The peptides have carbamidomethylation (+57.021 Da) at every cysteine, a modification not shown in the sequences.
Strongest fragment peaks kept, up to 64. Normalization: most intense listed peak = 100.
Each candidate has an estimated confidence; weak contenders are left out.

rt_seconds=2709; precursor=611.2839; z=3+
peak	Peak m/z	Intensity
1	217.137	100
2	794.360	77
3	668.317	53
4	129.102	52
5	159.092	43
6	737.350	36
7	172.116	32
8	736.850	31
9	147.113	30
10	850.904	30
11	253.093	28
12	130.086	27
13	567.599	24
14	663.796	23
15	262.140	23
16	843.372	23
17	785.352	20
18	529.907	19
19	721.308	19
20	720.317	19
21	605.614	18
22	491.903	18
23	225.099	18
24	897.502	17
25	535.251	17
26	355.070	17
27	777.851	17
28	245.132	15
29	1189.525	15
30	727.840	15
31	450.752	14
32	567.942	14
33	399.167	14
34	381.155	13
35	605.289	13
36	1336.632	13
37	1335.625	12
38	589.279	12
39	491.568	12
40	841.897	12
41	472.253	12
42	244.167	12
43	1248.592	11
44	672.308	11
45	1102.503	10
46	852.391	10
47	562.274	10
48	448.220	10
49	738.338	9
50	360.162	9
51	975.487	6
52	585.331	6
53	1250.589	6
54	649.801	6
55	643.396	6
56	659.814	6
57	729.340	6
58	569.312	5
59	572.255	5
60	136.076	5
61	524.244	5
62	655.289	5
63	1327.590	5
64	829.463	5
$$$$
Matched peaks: [(129.102, "y1-H2O"), (130.086, "y1-NH3"), (147.113, "y1"), (159.092, "immonium W"), (217.137, "a2"), (225.099, "HS internal"), (245.132, "b2"), (253.093, "DH internal"), (262.140, "y2"), (360.162, "b3"), (448.220, "y3"), (491.568, "y11+++"), (491.903, "y11+++ isotope"), (529.907, "y12+++"), (535.251, "y4"), (572.255, "b9-NH3++"), (605.614, "parent-NH3+++"), (655.289, "y5-NH3"), (668.317, "y10++"), (672.308, "y5"), (727.840, "y11-H2O++"), (736.850, "y11++"), (737.350, "y11++ isotope"), (785.352, "y12-H2O++"), (794.360, "y12++"), (841.897, "y13-H2O++"), (843.372, "b13++"), (850.904, "y13++"), (975.487, "y7"), (1248.592, "y9"), (1335.625, "y10"), (1336.632, "y10 isotope")]
Candidates, best first:
  MLDHSCLFRHSWDK (firm, 99%)
Modifications: only the fixed ones
Elemental formula: C80H118N24O22S2
Calculated monoisotopic mass: 1830.8294 Da
Protein match: Zinc finger CCHC domain-containing protein 7 (ZCCHC7, Q8N3Z6)
Order not fixed by the main ion series: C6-L7, F8-R9

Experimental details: Origin (species): Homo sapiens. The digest was prepared with trypsin. Dissociation method: HCD.